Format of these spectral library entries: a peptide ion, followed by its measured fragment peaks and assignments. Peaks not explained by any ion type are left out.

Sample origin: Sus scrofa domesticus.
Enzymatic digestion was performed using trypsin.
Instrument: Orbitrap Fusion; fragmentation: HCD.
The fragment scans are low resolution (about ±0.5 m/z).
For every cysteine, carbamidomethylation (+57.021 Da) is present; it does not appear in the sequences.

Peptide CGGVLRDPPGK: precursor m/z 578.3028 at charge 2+
```text
peak_mz=758.41, rel=100, id=b7
peak_mz=398.25, rel=99, id=y4
peak_mz=759.33, rel=41, id=b7 isotope
peak_mz=301.15, rel=31, id=y3
peak_mz=399.27, rel=19, id=y4 isotope
peak_mz=380.00, rel=14, id=b7++
peak_mz=275.02, rel=13, id=b3
peak_mz=204.07, rel=10, id=y2
peak_mz=782.48, rel=9, id=y7
peak_mz=741.31, rel=8, id=b7-NH3
peak_mz=147.12, rel=7, id=y1
peak_mz=129.10, rel=7, id=y1-H2O
peak_mz=643.32, rel=6, id=b6
peak_mz=346.14, rel=6, id=a4
peak_mz=132.95, rel=6, id=a1
peak_mz=938.57, rel=5, id=y9
peak_mz=218.01, rel=5, id=b2
peak_mz=995.63, rel=5, id=y10
peak_mz=374.14, rel=5, id=b4
peak_mz=1009.47, rel=5, id=b10
peak_mz=855.46, rel=5, id=b8
peak_mz=783.47, rel=5, id=y7 isotope
peak_mz=669.37, rel=4, id=y6
peak_mz=283.15, rel=4, id=y3-H2O
peak_mz=740.42, rel=3, id=b7-H2O
peak_mz=1010.46, rel=3, id=b10 isotope
peak_mz=742.30, rel=3, id=b7-NH3 isotope
peak_mz=856.41, rel=2, id=b8 isotope
peak_mz=939.53, rel=2, id=y9 isotope
peak_mz=186.11, rel=2, id=y2-H2O
peak_mz=996.69, rel=2, id=y10 isotope
peak_mz=644.30, rel=2, id=b6 isotope
peak_mz=670.44, rel=1, id=y6 isotope
```
Est. probability: 0.99